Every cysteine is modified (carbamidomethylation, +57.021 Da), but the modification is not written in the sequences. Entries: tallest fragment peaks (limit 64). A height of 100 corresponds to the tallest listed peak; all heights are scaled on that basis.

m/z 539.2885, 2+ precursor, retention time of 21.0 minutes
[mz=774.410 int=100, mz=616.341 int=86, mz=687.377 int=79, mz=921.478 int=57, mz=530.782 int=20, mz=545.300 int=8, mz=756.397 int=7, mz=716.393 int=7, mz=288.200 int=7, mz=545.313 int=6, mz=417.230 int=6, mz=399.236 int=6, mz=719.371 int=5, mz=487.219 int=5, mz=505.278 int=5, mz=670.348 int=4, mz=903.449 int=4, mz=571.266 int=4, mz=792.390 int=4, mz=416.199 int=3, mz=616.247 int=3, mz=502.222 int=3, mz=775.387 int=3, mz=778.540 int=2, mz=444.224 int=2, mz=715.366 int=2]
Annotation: 288.20 (y(2)) | 545.30 (y(4)) | 616.34 (y(5)) | 687.38 (y(6)) | 774.41 (y(7)) | 921.48 (y(8)) | 903.45 (b(9)) | 399.24 (y(3)-NH3) | 670.35 (y(6)-NH3) | 756.40 (y(7)-H2O) | 444.22 (b(5)-H2O)
Shortlist:
  GVFSAAEQIR (0.99)
Mods: none
Molecular formula: C47H76N14O15
Theoretical neutral mass: 1076.5615 Da
Error: +0.9 ppm
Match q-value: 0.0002

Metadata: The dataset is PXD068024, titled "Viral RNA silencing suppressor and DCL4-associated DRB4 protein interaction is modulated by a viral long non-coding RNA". The specimen is from Nicotiana benthamiana. Conditions of this sample: material: leaf; treatment: TurboID-EYFP-p14 (bait); extract: streptavidin enrichment of biotinylated proteins; dose: 200 µM biotin; time: 40 h post-infiltration plus 6 h biotin; method: timsTOF Pro 2, DDA. enzyme=trypsin.